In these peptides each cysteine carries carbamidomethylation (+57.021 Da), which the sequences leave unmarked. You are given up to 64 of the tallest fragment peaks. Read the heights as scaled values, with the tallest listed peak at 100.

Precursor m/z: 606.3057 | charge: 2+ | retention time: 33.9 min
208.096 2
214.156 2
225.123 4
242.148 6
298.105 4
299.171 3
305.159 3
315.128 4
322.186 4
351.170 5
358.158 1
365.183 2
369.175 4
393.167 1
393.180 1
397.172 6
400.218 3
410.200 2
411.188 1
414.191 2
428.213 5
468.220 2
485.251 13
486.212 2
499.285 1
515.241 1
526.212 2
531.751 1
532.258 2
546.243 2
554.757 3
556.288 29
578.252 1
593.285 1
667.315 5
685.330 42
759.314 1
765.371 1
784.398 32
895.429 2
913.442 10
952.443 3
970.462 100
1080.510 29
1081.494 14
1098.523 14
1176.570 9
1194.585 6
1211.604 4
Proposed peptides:
1. LQGEVEAYFR - 99%
Monoisotopic mass: 1210.5982 Da
Precursor mass error: -1.1 ppm
Matched intensity: 85%
Protein match: Glutathione peroxidase (CCNA_02273, A0A0H3CBN3)
Species: Caulobacter vibrioides
Neutral mass: 1210.597 Da
Assigned peaks: 322.186 y2, 485.251 y3, 556.288 y4, 685.330 y5, 784.398 y6, 913.442 y7, 970.462 y8, 1098.523 y9, 242.148 b2, 299.171 b3, 428.213 b4, 305.159 y2-NH3, 468.220 y3-NH3, 667.315 y5-H2O, 895.429 y7-H2O, 952.443 y8-H2O, 1080.510 y9-H2O, 1081.494 y9-NH3, 225.123 b2-NH3, 410.200 b4-H2O, 411.188 b4-NH3, 214.156 a2, 400.218 a4, 1211.604 parent, 315.128 QGE internal, 358.158 EVE internal

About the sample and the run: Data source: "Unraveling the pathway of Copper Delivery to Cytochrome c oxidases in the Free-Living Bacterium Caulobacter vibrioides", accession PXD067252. Sample origin: Caulobacter vibrioides NA1000. Sample details: strain: NA1000; material: whole cells. Cleaved with trypsin. Spectra from timsTOF Pro.